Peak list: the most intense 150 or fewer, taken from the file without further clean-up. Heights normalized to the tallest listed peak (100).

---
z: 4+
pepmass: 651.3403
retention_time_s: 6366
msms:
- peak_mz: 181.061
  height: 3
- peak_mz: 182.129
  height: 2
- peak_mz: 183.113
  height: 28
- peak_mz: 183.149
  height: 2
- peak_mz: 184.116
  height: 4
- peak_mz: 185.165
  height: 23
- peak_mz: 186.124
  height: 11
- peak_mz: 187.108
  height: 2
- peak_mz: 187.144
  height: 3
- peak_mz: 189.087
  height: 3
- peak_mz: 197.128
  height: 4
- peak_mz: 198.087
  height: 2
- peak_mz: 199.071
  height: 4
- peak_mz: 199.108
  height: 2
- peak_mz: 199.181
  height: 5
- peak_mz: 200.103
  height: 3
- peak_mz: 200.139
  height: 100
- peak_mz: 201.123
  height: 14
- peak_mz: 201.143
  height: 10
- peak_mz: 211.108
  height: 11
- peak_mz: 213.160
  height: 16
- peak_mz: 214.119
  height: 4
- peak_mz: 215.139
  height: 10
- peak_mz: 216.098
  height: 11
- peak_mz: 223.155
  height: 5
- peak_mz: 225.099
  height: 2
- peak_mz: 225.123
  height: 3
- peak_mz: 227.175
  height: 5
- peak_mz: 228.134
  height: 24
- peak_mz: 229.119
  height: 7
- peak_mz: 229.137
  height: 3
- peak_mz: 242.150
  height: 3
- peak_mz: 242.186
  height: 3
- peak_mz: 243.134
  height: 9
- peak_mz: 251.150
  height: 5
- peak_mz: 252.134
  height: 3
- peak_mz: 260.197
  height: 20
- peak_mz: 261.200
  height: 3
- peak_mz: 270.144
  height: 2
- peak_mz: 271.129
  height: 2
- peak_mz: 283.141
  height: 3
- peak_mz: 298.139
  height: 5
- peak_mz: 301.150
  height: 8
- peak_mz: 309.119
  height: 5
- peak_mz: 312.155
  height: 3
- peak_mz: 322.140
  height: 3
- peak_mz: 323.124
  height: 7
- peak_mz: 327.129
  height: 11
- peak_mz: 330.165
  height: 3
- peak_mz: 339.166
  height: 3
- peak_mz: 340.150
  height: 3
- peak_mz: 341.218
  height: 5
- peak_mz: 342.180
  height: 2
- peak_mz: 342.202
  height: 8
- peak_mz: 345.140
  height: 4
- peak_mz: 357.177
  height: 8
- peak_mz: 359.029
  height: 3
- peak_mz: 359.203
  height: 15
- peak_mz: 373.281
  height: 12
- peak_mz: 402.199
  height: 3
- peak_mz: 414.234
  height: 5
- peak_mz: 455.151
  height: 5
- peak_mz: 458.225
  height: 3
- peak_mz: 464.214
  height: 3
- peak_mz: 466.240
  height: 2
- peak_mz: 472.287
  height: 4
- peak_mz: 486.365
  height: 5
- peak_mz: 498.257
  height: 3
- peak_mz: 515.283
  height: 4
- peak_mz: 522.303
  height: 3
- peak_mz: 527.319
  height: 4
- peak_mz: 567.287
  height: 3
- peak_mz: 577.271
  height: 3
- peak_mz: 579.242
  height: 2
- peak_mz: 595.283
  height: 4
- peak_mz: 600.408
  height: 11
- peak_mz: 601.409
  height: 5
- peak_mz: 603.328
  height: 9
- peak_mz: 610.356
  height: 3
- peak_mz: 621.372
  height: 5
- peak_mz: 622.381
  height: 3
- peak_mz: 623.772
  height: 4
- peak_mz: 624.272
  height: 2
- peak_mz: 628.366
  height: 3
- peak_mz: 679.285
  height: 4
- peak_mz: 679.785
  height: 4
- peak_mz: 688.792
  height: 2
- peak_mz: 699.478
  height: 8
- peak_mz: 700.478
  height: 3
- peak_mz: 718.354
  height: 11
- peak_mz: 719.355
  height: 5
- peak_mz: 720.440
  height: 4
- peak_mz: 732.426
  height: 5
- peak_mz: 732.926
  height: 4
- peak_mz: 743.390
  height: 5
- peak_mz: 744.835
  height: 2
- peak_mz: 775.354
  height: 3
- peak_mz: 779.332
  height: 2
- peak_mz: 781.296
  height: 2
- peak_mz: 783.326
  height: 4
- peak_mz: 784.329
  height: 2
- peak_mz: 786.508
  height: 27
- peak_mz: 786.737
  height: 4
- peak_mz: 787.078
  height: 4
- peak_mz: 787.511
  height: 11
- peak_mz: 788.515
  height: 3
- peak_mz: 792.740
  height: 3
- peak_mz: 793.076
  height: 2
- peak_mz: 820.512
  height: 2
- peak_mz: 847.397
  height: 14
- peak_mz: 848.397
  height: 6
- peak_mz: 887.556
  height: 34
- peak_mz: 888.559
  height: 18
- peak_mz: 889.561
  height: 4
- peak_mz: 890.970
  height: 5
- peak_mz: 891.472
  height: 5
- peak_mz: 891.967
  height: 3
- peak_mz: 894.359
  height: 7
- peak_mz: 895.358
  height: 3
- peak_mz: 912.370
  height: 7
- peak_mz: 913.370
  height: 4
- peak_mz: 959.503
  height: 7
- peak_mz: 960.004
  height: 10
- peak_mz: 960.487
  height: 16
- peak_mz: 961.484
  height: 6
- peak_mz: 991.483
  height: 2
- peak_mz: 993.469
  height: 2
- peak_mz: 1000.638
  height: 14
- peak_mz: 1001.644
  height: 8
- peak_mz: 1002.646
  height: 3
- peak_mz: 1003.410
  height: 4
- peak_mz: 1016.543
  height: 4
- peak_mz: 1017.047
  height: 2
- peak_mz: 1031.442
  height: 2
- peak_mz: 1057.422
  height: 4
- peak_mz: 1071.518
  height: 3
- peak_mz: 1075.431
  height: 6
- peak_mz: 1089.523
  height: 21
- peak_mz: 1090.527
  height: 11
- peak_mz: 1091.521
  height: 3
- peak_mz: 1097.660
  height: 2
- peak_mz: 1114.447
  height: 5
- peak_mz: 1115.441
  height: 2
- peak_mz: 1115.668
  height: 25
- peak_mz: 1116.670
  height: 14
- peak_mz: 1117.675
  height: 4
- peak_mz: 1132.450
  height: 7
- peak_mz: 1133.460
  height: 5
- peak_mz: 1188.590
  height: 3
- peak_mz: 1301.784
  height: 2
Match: NLESQLHSDDYGKDLTSVNILLK
Confidence: secure, 99%
Monoisotopic mass: 2601.3286 Da
Mass error: +1.3 ppm
From protein: Spectrin beta chain (sptbn2, A0A8C4DBY1)
Protein positions: 1436-1458
Protein's organism: Dicentrarchus labrax
Measured neutral mass: 2601.332 Da
What each peak is:
* 187.144 = y(3)++
* 200.139 = a(2)
* 201.143 = a(2) isotope
* 211.108 = b(2)-NH3
* 228.134 = b(2)
* 229.137 = b(2) isotope
* 242.186 = y(2)-H2O
* 260.197 = y(2)
* 261.200 = y(2) isotope
* 301.150 = int(GKD)
* 312.155 = int(LES-H2O)
* 327.129 = int(ESQ-H2O)
* 330.165 = int(LES)
* 339.166 = b(3)-H2O
* 340.150 = b(3)-NH3
* 341.218 = int(NIL)
* 345.140 = int(ESQ)
* 357.177 = b(3)
* 373.281 = y(3)
* 402.199 = int(TSVN)
* 414.234 = int(GKDL)
* 455.151 = int(HSDD)
* 458.225 = int(LESQ)
* 464.214 = int(DYGK)
* 466.240 = int(SQLH)
* 486.365 = y(4)
* 600.408 = y(5)
* 601.409 = y(5) isotope
* 699.478 = y(6)
* 700.478 = y(6) isotope
* 732.426 = y(13)++
* 732.926 = y(13)++ isotope
* 786.508 = y(7)
* 787.511 = y(7) isotope
* 788.515 = y(7) 2nd isotope
* 887.556 = y(8)
* 888.559 = y(8) isotope
* 889.561 = y(8) 2nd isotope
* 890.970 = y(16)++
* 891.472 = y(16)++ isotope
* 891.967 = y(16)++ 2nd isotope
* 959.503 = y(17)++
* 960.004 = y(17)++ isotope
* 1000.638 = y(9)
* 1001.644 = y(9) isotope
* 1002.646 = y(9) 2nd isotope
* 1097.660 = y(10)-H2O
* 1115.668 = y(10)
* 1116.670 = y(10) isotope
* 1117.675 = y(10) 2nd isotope

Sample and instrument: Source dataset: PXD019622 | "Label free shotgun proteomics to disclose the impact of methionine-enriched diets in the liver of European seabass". Species: Dicentrarchus labrax. The peptides result from digestion with trypsin. Run on Q Exactive.